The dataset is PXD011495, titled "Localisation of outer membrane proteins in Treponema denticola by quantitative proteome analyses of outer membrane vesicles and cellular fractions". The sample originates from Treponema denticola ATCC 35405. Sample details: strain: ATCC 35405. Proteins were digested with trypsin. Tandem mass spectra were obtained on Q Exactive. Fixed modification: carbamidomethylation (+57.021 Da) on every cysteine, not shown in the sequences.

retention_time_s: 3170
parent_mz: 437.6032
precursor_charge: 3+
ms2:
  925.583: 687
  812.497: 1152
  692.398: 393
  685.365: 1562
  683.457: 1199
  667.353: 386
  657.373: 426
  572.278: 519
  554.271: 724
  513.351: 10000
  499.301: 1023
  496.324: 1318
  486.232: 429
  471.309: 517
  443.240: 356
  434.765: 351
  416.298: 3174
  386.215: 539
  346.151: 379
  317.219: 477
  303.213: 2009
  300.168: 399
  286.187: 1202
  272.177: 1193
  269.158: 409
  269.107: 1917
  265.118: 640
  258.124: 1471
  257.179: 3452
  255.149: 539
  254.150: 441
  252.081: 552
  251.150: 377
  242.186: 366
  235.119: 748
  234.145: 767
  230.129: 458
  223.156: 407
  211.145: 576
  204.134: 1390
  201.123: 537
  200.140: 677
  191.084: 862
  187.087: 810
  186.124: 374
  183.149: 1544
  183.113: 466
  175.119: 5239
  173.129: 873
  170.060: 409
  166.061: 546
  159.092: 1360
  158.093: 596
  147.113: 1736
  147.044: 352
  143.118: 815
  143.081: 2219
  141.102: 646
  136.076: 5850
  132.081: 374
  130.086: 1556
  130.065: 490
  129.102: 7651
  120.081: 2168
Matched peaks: 158.093 y1-NH3, 159.092 Imm-W, 175.119 y1, 183.113 b2-NH3, 183.149 internal IP-CO, 200.140 b2, 211.145 internal IP, 230.129 internal AW-CO, 242.186 internal LK, 257.179 y4++, 258.124 internal AW, 272.177 internal WI-CO, 286.187 y2-NH3, 300.168 internal WI, 303.213 y2, 386.215 b3, 416.298 y3, 471.309 a4, 486.232 internal WIEG, 496.324 y4-NH3, 499.301 b4, 513.351 y4, 657.373 a6, 667.353 b6-H2O, 683.457 y6, 685.365 b6, 812.497 y7, 925.583 y8
Best match: KAWIEGIPLKR
Estimated confidence: very strong
Elemental formula: C62H103N17O14; Mass error: +0.6 ppm; Intensity explained: 52%; Cleavages seen: 9 of 10; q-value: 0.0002; Protein's organism: Treponema denticola; Measured neutral mass: 1309.788 Da; Order not fixed by the main ion series: K1-A2